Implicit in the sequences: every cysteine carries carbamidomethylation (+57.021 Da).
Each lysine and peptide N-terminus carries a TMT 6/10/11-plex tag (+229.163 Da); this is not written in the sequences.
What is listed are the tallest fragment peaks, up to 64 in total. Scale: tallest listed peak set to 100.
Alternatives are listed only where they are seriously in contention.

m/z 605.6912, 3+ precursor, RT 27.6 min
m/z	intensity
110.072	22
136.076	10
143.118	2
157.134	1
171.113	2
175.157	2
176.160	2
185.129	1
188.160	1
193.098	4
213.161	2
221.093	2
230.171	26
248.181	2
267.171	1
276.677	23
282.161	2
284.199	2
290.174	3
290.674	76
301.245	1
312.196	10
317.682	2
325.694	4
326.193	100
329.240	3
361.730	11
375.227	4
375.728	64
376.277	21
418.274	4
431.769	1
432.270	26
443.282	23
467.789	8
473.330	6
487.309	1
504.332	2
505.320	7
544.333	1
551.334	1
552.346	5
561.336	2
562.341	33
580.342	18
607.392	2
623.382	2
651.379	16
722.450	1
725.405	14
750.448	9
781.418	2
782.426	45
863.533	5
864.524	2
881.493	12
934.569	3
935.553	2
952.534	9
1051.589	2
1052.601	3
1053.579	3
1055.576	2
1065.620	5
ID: VNHAVLAVGYGEK 0.99
Elemental formula: C77[13C]8H137N19[15N]2O22
Mass error: +3.4 ppm
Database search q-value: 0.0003
Residues whose order the peaks leave open: none
Interpreted peaks: 110.072: imm(H); 136.076: imm(Y); 143.118: internal AV-CO; 157.134: internal LA-CO; 171.113: internal AV; 185.129: internal LA; 193.098: internal GY-CO; 213.161: internal VL; 221.093: internal GY; 230.171: tag ion; 282.161: b3-NH3²⁺; 284.199: internal AVL; 290.674: b3²⁺; 301.245: a1; 317.682: b4-NH3²⁺; 326.193: b4²⁺; 329.240: b1; 375.728: b5²⁺; 376.277: y1; 432.270: b6²⁺; 443.282: b2; 467.789: b7²⁺; 487.309: y2-H2O; 505.320: y2; 544.333: y3-H2O; 552.346: a3; 562.341: y3; 580.342: b3; 623.382: a4; 651.379: b4; 722.450: a5; 725.405: y4; 750.448: b5; 782.426: y5; 863.533: b6; 881.493: y6; 934.569: b7; 952.534: y7; 1065.620: y8

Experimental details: The sample was prepared from Homo sapiens. Quantitative proteomics comparing synovial tissue from rheumatoid arthritis and osteoarthritis patients undergoing joint replacement. Patient samples were pooled into three groups per disease, TMT-labelled, combined into one multiplex and fractionated by high pH reversed phase; each run is one fraction of the mixed sample. The sample: run type: fraction series; material: synovial tissue; mixed groups: rheumatoid arthritis pools and osteoarthritis pools; extract: high pH reversed-phase peptide fraction. Proteolysis was carried out with trypsin. The instrument was Q Exactive, and the fragmentation method was HCD.